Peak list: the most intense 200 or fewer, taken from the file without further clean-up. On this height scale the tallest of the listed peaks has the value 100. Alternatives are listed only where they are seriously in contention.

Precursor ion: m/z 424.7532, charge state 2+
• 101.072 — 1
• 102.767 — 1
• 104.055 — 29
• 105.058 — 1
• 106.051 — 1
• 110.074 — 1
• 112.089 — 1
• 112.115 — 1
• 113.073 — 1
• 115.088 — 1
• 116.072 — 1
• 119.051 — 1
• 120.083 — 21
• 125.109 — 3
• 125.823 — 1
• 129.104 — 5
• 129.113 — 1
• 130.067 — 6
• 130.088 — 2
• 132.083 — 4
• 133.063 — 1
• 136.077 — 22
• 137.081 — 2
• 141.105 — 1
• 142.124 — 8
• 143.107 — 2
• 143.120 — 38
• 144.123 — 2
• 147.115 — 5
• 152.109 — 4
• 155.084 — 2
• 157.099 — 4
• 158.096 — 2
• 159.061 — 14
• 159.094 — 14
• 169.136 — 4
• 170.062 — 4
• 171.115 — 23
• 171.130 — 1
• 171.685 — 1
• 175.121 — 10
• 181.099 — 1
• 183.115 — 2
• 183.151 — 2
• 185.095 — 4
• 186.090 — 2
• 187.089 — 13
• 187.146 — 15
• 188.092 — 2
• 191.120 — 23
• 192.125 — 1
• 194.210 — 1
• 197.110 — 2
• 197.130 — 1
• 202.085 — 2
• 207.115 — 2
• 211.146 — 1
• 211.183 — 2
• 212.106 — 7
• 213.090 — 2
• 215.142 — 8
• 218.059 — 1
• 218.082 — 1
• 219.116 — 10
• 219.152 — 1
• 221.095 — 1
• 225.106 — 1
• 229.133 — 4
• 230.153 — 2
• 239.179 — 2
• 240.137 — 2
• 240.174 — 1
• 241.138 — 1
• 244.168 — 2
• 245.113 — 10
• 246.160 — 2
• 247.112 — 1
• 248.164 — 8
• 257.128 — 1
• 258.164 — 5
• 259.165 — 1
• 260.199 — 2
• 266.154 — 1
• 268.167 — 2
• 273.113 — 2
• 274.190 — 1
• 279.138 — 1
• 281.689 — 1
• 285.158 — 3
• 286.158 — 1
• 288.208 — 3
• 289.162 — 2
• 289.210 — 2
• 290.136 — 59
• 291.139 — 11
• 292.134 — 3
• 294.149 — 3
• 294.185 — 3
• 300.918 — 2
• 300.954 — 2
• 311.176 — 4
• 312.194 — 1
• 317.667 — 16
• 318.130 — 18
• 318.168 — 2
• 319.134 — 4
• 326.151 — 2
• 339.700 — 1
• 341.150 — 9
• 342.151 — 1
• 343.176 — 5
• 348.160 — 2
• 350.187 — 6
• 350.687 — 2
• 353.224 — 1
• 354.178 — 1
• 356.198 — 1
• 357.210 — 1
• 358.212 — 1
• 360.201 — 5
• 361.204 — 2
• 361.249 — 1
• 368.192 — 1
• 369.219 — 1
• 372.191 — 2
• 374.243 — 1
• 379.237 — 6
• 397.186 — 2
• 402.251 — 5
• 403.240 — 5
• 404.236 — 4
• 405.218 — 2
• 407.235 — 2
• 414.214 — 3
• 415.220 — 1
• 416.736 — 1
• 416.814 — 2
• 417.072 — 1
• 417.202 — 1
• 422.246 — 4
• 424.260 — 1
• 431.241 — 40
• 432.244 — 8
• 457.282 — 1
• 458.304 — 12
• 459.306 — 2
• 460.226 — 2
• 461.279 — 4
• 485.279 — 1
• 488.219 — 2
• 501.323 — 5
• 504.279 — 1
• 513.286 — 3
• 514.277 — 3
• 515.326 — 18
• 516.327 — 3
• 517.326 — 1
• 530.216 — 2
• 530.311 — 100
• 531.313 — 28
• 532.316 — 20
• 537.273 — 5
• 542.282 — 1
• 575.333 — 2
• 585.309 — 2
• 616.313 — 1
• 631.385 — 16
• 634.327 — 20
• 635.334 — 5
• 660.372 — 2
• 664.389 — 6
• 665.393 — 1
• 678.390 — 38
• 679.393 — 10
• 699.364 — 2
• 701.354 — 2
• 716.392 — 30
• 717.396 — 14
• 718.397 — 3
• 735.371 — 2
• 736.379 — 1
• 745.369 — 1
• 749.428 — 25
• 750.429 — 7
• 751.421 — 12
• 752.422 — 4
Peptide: VAYGPLTK (high)
Elemental formula: C40H65N9O11 | Monoisotopic mass: 847.4804 Da | Matched intensity: 22% | Backbone bonds with an ion: 7 of 7 | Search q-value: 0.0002 | Precursor neutral mass: 847.492 Da
Ion assignments: 129.10 is y1-H2O; 130.09 is y1-NH3; 136.08 is imm. Y; 137.08 is imm. Y M+1; 143.12 is a2; 144.12 is a2 M+1; 147.12 is y1; 171.12 is b2; 230.15 is y2-H2O; 248.16 is y2; 258.16 is y5++; 268.17 is int GPL; 292.13 is int AYG; 294.19 is int PLT-H2O; 312.19 is int PLT; 339.70 is y6++; 361.25 is y3; 369.22 is int GPLT; 458.30 is y4; 459.31 is y4 M+1; 515.33 is y5; 516.33 is y5 M+1; 517.33 is y5 M+2; 678.39 is y6; 679.39 is y6 M+1; 749.43 is y7; 750.43 is y7 M+1
Further peaks fit a co-eluting peptide: MWVANAR (2+, m/z 424.22): 175.12 is y1; 246.16 is y2; 318.13 is b2; 360.20 is y3; 417.20 is b3; 431.24 is y4; 530.31 is y5; 716.39 is y6

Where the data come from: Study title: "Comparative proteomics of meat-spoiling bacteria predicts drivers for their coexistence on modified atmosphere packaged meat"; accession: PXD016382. The sample: material: bacterial cells; medium: meat simulation medium; time: exponential growth phase. Proteolysis was carried out with trypsin. Mass spectrometer: Q Exactive HF-X. Fragmentation method: HCD.